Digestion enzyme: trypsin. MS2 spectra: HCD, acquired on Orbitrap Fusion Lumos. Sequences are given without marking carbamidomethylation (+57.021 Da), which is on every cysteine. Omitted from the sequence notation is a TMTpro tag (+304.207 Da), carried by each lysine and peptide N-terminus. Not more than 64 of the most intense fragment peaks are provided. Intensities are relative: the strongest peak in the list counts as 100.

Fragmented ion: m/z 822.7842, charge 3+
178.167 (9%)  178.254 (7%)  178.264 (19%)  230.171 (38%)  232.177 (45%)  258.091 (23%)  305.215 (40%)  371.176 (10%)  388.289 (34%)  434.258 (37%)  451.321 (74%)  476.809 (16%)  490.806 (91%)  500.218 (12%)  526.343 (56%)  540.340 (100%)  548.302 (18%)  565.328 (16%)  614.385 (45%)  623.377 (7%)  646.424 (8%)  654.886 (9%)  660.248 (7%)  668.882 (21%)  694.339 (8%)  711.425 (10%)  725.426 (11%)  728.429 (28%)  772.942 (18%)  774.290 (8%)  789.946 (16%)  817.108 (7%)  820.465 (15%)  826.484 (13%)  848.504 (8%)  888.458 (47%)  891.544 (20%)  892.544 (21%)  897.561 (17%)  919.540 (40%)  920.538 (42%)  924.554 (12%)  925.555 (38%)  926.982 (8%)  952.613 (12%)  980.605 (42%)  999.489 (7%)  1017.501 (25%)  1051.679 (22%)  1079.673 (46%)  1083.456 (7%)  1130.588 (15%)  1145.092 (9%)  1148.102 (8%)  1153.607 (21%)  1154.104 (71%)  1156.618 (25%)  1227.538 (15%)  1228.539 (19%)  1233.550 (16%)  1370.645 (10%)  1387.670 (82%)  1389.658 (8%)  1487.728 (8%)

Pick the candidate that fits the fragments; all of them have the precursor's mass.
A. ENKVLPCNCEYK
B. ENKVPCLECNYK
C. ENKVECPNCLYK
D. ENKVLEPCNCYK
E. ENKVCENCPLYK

It is B, ENKVPCLECNYK. Counting the matched b and y ions gives 13 for A, 18 for B, 11 for C, 13 for D and 11 for E.

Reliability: secure
Ion assignments:
  258.091 int(PC)
  305.215 intact tag
  371.176 int(PCL)
  434.258 b1
  451.321 y1
  490.806 b3++
  500.218 int(PCLE)
  540.340 b4++
  548.302 b2
  614.385 y2
  646.424 int(NKV)
  660.248 int(PCLEC)
  668.882 b6++
  694.339 y8++
  725.426 b7++
  728.429 y3
  774.290 int(PCLECN)
  789.946 b8++
  817.108 p-NH3+++
  888.458 y4
  926.982 b10++
  952.613 a3
  980.605 b3
  999.489 y5-H2O
  1017.501 y5
  1051.679 a4
  1079.673 b4
  1130.588 y6
  1370.645 y8-NH3
  1387.670 y8